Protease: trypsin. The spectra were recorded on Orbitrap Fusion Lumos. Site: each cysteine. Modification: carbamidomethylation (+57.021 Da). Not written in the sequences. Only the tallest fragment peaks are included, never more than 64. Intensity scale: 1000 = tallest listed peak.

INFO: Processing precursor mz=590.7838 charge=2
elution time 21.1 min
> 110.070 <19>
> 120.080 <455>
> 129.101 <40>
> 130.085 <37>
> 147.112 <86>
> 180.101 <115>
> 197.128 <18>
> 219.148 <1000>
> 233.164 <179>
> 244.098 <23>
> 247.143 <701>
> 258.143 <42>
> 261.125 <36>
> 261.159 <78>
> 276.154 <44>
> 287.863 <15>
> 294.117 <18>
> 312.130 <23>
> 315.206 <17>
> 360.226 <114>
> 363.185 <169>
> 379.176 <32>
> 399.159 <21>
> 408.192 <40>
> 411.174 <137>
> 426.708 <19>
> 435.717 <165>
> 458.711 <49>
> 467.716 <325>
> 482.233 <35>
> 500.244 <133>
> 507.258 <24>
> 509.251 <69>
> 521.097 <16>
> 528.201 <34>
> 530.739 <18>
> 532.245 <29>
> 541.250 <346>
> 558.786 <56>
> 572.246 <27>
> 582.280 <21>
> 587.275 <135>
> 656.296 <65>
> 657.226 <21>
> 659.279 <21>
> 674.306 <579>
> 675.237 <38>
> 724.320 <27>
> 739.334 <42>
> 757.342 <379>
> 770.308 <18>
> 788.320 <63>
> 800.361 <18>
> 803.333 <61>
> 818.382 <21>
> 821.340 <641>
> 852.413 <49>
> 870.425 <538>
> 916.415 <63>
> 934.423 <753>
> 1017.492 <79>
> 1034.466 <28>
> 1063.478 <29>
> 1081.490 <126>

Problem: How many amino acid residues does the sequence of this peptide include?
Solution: Length: 10 residues.

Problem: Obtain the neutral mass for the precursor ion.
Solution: Taking the proton mass 1.00728 off the m/z and then multiplying by 2 gives 1179.553 Da.

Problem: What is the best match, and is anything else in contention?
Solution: VFLM(+15.99)SSHSEK
Posterior probability: 99%
Could also be: none

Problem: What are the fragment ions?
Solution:
147.112	y1
276.154	y2
363.185	y3
500.244	y4
587.275	y5
674.306	y6
821.340	y7
411.174	y7²⁺
934.423	y8
467.716	y8²⁺
1081.490	y9
541.250	y9²⁺
247.143	b2
360.226	b3
507.258	b4
818.382	b7
129.101	y1-H2O
130.085	y1-NH3
258.143	y2-H2O
482.233	y4-H2O
656.296	y6-H2O
757.342	y7-CH4SO
803.333	y7-H2O
379.176	y7-CH4SO²⁺
870.425	y8-CH4SO
916.415	y8-H2O
435.717	y8-CH4SO²⁺
458.711	y8-H2O²⁺
1017.492	y9-CH4SO
1063.478	y9-H2O
509.251	y9-CH4SO²⁺
532.245	y9-H2O²⁺
219.148	a2
558.786	precursor-CH4SO²⁺
233.164	FL-CO internal
261.125	LM(+15.99) internal
261.159	FL internal
294.117	SSH-H2O internal
312.130	SSH internal
399.159	SSHS internal
408.192	FLM(+15.99) internal
110.070	H immonium
120.080	F immonium

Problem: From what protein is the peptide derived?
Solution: Putative tRNA (cytidine(34)-2'-O)-methyltransferase (Fjoh_0078, A5FNU8), residues 76 to 85.

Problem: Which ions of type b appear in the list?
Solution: b2, b3, b4 and b7.